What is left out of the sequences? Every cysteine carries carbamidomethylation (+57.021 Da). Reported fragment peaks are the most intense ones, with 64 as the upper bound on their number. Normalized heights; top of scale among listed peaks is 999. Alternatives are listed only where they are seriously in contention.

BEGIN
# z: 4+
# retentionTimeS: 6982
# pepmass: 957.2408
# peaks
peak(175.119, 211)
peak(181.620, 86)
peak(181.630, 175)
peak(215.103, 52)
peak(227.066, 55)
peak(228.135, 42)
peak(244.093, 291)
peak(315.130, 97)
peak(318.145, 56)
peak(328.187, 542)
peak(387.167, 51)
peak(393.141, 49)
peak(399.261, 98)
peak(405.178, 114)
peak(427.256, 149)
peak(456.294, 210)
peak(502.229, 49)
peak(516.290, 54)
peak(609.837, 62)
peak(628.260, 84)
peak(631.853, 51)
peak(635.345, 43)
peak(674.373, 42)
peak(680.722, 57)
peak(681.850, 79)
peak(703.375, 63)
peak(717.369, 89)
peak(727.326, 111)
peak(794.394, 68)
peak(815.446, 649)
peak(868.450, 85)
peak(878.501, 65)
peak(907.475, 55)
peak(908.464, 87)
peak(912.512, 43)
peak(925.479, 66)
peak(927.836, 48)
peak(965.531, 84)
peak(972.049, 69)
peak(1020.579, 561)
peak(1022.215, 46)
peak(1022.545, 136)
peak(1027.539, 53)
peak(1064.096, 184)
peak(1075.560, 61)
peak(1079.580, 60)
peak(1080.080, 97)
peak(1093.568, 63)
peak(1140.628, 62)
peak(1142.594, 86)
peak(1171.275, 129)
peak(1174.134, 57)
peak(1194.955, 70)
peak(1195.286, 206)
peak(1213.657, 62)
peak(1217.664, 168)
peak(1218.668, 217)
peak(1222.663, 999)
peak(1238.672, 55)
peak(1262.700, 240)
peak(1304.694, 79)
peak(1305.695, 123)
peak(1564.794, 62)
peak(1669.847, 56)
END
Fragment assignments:
175.119	y1 +R
456.294	y4 +PAI
912.512	y8
1027.539	y9 +D
1140.628	y10 +I
703.375	y12^2+ +HQ
1079.580	y19^2+
927.836	y24^3+
1022.215	y26^3+ +PW
1075.560	y27^3+ +C
1171.275	y30^3+ +SSL
1194.955	y31^3+ +A
244.093	b2 +DQ
315.130	b3 +A
1022.545	y18-17^2+
227.066	b2-17
1080.080	y19^2+ 13C
1195.286	y31^3+ 13C
ID: DQASSLCPWPHYLLPDTNVLLHQIDVLEDPAIR [highly likely, 90%]
PTMs: only the fixed ones
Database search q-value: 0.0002
Observed mass: 3824.934 Da
Probably co-isolated: VDLVPGYSPPGPGVLAVSALLGHGLDELK (3+), giving b2 215.103, b3 328.187, b4 427.256, y6 674.373, y8 868.450

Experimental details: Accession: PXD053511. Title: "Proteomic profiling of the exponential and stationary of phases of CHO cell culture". Taxonomy: Cricetulus griseus. Sample conditions: strain: CHO-K1GS (non-antibody producing); material: cell pellet; medium: CD FortiCHO with 4 mM L-glutamine; treatment: cycloheximide before harvest; dose: 100 µg/ml for 5 min; time: 96 h (exponential phase). For digestion, trypsin was used. The instrument was Orbitrap Eclipse, and the fragmentation method was HCD.